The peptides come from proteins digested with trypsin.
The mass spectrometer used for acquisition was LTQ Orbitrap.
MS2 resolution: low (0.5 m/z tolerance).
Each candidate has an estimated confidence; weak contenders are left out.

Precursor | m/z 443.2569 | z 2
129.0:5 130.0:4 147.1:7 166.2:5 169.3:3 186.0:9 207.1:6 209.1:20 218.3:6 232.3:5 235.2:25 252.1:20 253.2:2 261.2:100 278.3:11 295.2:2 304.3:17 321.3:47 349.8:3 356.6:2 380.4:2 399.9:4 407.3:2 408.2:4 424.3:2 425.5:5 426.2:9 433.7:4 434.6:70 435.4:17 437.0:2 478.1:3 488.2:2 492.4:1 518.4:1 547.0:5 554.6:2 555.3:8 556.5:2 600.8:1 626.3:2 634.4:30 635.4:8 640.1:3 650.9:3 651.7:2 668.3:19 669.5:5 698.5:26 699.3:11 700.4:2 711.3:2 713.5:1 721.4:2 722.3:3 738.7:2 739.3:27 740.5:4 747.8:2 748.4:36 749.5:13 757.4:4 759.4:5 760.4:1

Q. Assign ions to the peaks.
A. 147.1 is y1; 218.3 is y2; 634.4 is y6; 748.4 is y7; 252.1 is b2; 408.2 is b4; 555.3 is b5; 278.3 is b5(2+); 668.3 is b6; 739.3 is b7; 129.0 is y1-H2O; 235.2 is b2-NH3; 722.3 is b7-NH3; 434.6 is prec-H2O(2+); 556.5 is b5 13C; 635.4 is y6 13C; 669.5 is b6 13C; 740.5 is b7 13C; 749.5 is y7 13C

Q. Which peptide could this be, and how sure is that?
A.
* HNGVFIAK (99%)